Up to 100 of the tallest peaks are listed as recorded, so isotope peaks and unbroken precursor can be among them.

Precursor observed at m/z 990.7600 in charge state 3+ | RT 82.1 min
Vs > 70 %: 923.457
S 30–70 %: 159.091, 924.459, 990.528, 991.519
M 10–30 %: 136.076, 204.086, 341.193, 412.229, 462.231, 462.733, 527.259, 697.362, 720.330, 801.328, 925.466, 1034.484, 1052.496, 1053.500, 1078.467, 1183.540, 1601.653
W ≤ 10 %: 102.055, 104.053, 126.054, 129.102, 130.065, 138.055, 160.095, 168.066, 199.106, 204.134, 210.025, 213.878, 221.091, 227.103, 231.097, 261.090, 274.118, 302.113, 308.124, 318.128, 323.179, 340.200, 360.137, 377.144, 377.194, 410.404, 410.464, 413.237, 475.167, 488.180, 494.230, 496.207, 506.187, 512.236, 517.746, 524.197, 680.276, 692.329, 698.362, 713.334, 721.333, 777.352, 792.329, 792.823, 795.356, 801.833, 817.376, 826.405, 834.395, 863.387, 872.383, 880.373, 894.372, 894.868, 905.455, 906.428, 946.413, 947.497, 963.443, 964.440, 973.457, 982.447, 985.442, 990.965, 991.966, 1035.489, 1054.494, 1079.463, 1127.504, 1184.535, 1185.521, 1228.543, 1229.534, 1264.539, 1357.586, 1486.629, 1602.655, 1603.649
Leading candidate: YGSSEPNKTYTEEDWMEPEGLDAHGK - very high
Mods: none | Monoisotopic mass: 2969.2661 Da | Error: -2.7 ppm | Bonds covered: 19 of 25 | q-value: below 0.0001
Peak assignments:
102.055	immonium E
104.053	immonium M
129.102	y1-H2O
136.076	immonium Y
159.091	immonium W
160.095	immonium W isotope
199.106	internal EP-CO
204.134	y2
221.091	b2
227.103	internal EP
231.097	internal TE
261.090	internal ME
274.118	internal DW-CO
302.113	internal DW
308.124	b3
318.128	internal WM
340.200	internal PNK
341.193	y3
360.137	internal TEE
377.144	b4-H2O
412.229	y4
462.231	y9++
462.733	y9++ isotope
475.167	internal TEED
506.187	b5-H2O
512.236	internal PEGLD
517.746	y10-H2O++
524.197	b5
527.259	y5
697.362	y7
698.362	y7 isotope
792.329	b14-H2O++
801.328	b14++
801.833	b14++ isotope
826.405	y8
863.387	b8
894.372	b15++
894.868	b15++ isotope
905.455	y9-H2O
906.428	y9-NH3
923.457	y9
924.459	y9 isotope
925.466	y9 2nd isotope
964.440	b9
1034.484	y10-H2O
1035.489	y10-H2O isotope
1052.496	y10
1053.500	y10 isotope
1054.494	y10 2nd isotope
1127.504	b10
1183.540	y11
1184.535	y11 isotope
1228.543	b11
1357.586	b12
1486.629	b13
1601.653	b14
1602.655	b14 isotope
1603.649	b14 2nd isotope

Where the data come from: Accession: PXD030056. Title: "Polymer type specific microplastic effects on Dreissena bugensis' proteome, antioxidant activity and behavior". Sample: Dreissena rostriformis bugensis. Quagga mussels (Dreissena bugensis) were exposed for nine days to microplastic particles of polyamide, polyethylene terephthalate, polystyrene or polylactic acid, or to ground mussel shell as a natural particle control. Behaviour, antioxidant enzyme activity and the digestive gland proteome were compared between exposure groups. Sample details: material: digestive gland. Digestion enzyme: trypsin. The instrument used was Q Exactive HF-X.